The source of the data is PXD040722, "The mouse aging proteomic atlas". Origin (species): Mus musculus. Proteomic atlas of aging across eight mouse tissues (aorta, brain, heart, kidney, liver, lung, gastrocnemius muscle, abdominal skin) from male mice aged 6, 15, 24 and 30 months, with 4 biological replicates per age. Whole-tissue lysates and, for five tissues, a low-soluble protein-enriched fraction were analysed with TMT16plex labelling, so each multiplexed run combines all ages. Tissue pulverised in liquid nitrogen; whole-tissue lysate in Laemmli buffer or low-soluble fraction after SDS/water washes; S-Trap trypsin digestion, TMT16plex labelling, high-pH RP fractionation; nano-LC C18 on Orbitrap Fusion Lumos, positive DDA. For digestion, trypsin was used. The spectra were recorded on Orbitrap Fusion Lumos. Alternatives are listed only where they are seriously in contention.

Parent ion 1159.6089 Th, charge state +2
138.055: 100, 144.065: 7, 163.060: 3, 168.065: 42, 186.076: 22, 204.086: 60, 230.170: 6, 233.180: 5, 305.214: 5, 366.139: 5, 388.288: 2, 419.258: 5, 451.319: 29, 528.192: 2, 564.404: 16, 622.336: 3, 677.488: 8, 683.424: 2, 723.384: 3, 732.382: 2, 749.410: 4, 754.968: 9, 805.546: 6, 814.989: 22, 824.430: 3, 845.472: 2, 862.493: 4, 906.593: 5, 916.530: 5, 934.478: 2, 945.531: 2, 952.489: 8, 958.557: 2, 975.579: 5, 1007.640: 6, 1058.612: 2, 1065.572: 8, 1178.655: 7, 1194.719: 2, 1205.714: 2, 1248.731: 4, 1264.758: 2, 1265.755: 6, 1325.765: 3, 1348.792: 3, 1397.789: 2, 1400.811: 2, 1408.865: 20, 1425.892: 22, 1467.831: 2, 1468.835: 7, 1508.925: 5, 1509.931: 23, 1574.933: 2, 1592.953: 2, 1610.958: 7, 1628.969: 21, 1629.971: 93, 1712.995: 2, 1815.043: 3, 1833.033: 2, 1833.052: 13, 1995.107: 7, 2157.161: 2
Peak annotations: HexNAc fragment oxonium (138.055), HexNAc oxonium (204.086), HexNAc-2H2O oxonium (168.065), y(1) (451.319), HexNAc-H2O oxonium (186.076), Y1 2+ (814.989), Y0 (1425.892), Y1 (1628.969), y(2) (564.404), y(3) (677.488), HexNAc fragment oxonium (144.065), y(4) (805.546), y(6) (1007.640), b(6) (975.579), whole tag (305.214), y(5) (906.593), Y2 2+ (916.530), HexHexNAc oxonium (366.139), b(1) (419.258), b(5) (862.493), b(4) (749.410), b(4)-NH3 (732.382), b(5)-NH3 (845.472), b(6)-NH3 (958.557), Hex2HexNAc oxonium (528.192)
Possible identities:
#1 [+304.2071]-N[+892.3172]TTQLLK[+304.2071] [90%]
Mods: a TMTpro tag on the N-terminus, an N-glycan of composition HexNAc2Hex3 on N1 and a TMTpro tag on K7 | Monoisotopic mass: 2317.2020 Da | Precursor error: +0.5 ppm | Explained intensity: 59% | Cleavages seen: 6 of 6 | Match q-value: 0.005 | Protein match: Cystatin E/M (Cst6, Q9D1B1) | Organism: Mus musculus | Observed mass: 2317.203 Da | Order taken from the database: none